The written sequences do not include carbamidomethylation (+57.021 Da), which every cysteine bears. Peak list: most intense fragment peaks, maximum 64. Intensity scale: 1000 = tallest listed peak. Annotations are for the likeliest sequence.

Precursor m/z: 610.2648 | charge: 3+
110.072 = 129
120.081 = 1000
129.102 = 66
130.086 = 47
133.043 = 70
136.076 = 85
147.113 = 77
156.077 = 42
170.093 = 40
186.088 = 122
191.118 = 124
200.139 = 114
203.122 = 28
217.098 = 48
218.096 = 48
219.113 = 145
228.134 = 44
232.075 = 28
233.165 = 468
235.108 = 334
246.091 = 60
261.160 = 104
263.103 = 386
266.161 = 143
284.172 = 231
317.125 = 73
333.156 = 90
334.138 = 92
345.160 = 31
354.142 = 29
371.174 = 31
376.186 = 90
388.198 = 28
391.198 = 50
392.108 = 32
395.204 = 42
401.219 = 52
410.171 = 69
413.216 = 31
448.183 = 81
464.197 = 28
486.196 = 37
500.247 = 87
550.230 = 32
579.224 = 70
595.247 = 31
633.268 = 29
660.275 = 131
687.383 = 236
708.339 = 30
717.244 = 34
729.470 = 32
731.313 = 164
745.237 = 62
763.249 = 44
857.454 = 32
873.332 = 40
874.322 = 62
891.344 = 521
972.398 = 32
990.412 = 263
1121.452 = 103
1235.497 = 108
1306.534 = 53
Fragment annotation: 120.081 is imm F, 891.344 is y7+, 233.165 is a2+, 263.103 is int. FD, 235.108 is int. FD-CO, 990.412 is y8+, 284.172 is y2+, 731.313 is y6+, 219.113 is int. FA, 266.161 is y2-H2O+, 660.275 is y5+, 110.072 is imm H, 191.118 is int. FA-CO, 186.088 is int. AN, 1235.497 is y10+, 261.160 is b2+, 1121.452 is y9+, 334.138 is int. DFA, 333.156 is int. FAN, 376.186 is b3+, 500.247 is y4+, 448.183 is int. DFAN, 147.113 is y1+, 133.043 is imm C(cam), 410.171 is int. FDF, 129.102 is y1-H2O+, 874.322 is y7-NH3+, 246.091 is int. NM, 1306.534 is y11+, 218.096 is int. NM-CO, 130.086 is y1-NH3+, 395.204 is y3-H2O+, 873.332 is y7-H2O+, 972.398 is y8-H2O+, 392.108 is int. CAC, 345.160 is int. NMV, 413.216 is y3+, 708.339 is b6+, 354.142 is int. SEH, 232.075 is int. CA, 464.197 is int. FANM
Leading candidate: IFDFANMVCACSEHK (99%)
Modifications: only the fixed ones; Share of listed intensity explained: 82%; Bond coverage: 13 of 14; Order not fixed by the main ion series: I1-F2

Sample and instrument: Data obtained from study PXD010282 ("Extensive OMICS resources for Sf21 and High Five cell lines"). The study covers Spodoptera frugiperda and Trichoplusia ni. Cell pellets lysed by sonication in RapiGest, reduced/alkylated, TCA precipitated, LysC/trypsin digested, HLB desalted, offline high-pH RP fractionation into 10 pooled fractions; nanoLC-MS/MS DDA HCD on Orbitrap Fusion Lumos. Protein cleavage by trypsin. These are deconvoluted peaks, so an ion of higher charge, the precursor included, can appear at its 1+ m/z.